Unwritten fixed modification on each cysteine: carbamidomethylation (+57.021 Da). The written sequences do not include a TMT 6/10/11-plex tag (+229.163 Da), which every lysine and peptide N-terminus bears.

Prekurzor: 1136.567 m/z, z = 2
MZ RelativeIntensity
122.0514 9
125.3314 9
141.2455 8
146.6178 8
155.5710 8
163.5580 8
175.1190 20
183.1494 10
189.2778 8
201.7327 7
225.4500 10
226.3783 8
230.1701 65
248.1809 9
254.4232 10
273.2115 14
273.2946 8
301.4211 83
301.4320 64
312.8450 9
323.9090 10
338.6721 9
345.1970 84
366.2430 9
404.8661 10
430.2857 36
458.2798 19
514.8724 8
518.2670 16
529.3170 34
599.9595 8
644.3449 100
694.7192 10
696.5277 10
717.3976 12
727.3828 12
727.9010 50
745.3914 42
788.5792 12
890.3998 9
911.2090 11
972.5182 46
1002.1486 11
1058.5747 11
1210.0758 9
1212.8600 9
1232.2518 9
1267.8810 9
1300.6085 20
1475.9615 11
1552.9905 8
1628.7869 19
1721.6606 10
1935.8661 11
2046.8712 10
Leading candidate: DLADTLNPLAENEESQQR
Certainty: 99%
Other contenders: none in contention
Modified residues: only the fixed ones
Elemental formula: C91[13C]4H155N26[15N]O37
Share of listed intensity explained: 50%
Bonds covered: 9 of 17
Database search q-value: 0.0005
Observed mass: 2271.119 Da
Annotated peaks: y1 = 175.1190 | y4 = 518.2670 | y7 = 890.3998 | y11 = 1300.6085 | y14 = 1628.7869 | b1 = 345.1970 | b2 = 458.2798 | b3 = 529.3170 | b4 = 644.3449 | b5 = 745.3914 | b7 = 972.5182 | b5-H2O = 727.3828 | a2 = 430.2857 | a5 = 717.3976 | intact tag = 230.1701

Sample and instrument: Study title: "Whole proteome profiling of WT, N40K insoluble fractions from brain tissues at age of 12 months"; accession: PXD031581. The sample analysed here came from Mus musculus. Experimental condition: run type: fraction series; material: hippocampus; time: 12 months of age; extract: RIPA-insoluble fraction (8 M urea, 2% SDS); tmt mix: wild type and N40K transgenic; fraction: 29. Digestion enzyme: trypsin. Fragmentation: HCD; instrument: Q Exactive HF.